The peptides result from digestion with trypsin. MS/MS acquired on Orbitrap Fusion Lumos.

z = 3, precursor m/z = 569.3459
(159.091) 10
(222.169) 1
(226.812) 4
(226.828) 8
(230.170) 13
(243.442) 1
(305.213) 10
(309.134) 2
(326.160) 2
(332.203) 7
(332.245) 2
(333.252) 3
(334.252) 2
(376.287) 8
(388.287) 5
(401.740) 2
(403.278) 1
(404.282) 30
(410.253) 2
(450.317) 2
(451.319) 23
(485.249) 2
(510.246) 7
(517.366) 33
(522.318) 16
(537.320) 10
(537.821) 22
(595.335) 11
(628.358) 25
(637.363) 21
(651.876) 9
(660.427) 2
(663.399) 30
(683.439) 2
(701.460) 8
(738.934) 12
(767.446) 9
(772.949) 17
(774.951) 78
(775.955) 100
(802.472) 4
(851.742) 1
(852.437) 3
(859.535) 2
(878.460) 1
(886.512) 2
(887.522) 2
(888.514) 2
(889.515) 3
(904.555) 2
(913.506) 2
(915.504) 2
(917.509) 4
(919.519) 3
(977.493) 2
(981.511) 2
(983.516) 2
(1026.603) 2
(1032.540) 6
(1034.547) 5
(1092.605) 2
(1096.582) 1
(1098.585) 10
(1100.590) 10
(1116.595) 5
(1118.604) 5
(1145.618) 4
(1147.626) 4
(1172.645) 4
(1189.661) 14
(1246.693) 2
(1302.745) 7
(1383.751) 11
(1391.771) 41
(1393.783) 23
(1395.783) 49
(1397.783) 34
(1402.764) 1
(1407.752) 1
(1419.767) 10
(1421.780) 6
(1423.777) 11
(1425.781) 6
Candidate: (+304.21)-VLPSWRPDK(+304.21), 99%
Calculated monoisotopic mass: 1705.0172 Da
Mass error: -0.8 ppm
Intensity explained: 29%
Backbone bonds with an ion: 6 of 8
Precursor neutral mass: 1705.016 Da
Peaks accounted for: y1 451.319 | y3 663.399 | y3^2+ 332.203 | y4^2+ 410.253 | y6 1092.605 | y7 1189.661 | y7^2+ 595.335 | y8 1302.745 | y8^2+ 651.876 | b1 404.282 | b2 517.366 | b5 887.522 | b6^2+ 522.318 | b8^2+ 628.358 | y4-17 802.472 | y4-17^2+ 401.740 | y7-17 1172.645 | b4-18 683.439 | b6-17 1026.603 | a1 376.287 | a5 859.535 | Imm-W 159.091 | tag ion 305.213